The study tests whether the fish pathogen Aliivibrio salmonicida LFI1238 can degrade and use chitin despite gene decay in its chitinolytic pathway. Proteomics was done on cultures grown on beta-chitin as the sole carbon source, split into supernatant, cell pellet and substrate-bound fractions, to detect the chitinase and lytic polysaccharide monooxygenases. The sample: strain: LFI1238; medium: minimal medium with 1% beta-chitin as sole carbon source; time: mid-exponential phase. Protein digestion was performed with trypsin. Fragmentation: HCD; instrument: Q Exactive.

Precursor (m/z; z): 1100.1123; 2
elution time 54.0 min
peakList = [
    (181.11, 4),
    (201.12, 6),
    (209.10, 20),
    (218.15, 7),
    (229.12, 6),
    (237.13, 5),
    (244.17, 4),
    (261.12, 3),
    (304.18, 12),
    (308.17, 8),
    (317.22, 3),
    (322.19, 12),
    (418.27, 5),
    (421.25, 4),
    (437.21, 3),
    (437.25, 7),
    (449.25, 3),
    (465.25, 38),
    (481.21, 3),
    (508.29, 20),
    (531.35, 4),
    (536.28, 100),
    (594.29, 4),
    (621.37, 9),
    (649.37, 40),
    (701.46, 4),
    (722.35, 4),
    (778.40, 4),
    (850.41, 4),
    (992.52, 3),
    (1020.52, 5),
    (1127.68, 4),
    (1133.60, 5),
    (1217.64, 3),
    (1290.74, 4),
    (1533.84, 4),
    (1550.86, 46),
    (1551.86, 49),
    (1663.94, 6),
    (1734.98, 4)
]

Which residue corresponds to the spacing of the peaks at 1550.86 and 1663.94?
The two peaks differ by 113.08; this matches leucine or isoleucine (L/I), residue mass 113.08.

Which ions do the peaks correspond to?
181.11 → int. HA-CO
201.12 → a2
209.10 → int. HA
218.15 → y2
229.12 → b2
237.13 → int. VH
261.12 → int. PY
308.17 → int. VHA
317.22 → y3
322.19 → int. HAI
418.27 → y4
421.25 → int. LVHA
437.25 → a4
465.25 → b4
481.21 → int. PYYG
508.29 → a5
531.35 → y5
536.28 → b5
594.29 → int. PYYGI
621.37 → a6
649.37 → b6
701.46 → y7
722.35 → int. PYYGIQ
778.40 → b14++
1127.68 → y11
1290.74 → y12
1533.84 → y14-NH3
1550.86 → y14
1551.86 → y14 isotope
1663.94 → y15
1734.98 → y16

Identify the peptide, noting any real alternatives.
DLVHAIPYYGIQQGLLTVAK, secure

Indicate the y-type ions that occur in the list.
y2, y3, y4, y5, y7, y11, y12, y14, y15 and y16.

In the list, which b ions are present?
b2, b4, b5, b6 and b14.

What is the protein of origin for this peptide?
Aconitate hydratase B (acnB, B6EL27), residues 545 to 564.